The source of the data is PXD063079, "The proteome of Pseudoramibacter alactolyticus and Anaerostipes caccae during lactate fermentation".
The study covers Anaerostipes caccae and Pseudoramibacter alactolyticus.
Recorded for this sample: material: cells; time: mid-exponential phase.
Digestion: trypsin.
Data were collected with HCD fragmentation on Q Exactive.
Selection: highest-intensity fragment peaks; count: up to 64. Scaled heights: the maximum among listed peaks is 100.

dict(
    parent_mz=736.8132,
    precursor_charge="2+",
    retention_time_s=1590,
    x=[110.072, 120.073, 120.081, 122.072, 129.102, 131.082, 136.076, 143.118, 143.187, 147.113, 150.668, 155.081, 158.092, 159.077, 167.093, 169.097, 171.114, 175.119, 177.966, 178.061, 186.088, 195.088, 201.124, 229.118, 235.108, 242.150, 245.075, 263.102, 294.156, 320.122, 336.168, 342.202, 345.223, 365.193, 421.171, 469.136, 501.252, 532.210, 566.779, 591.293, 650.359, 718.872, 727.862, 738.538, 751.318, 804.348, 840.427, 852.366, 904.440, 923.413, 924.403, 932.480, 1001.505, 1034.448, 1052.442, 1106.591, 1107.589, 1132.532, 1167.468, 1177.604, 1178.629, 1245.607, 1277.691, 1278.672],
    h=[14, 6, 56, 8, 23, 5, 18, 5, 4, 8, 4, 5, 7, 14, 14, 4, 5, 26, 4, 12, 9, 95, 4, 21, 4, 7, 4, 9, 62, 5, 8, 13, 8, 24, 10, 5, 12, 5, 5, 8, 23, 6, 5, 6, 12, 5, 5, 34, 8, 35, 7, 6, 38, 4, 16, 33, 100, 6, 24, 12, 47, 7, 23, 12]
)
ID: TGFDEATC[Carbamidomethyl]MDVAR (99%)
Modifications: carbamidomethylation on C8 | Chemical formula: C59H93N17O23S2 | Calculated mass: 1471.6072 Da | Mass error: +3.2 ppm | Bonds covered: 9 of 12 | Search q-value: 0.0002 | Organism: Anaerostipes caccae
Ion assignments:
- Imm-F, 120.081
- a(2), 131.082
- y(1)-NH3, 158.092
- b(2), 159.077
- y(1), 175.119
- int(GFD), 320.122
- y(3), 345.223
- b(4), 421.171
- b(5)-H2O, 532.210
- y(5), 591.293
- y(6), 751.318
- y(7), 852.366
- y(8), 923.413
- y(9)-H2O, 1034.448
- y(9), 1052.442
- y(10), 1167.468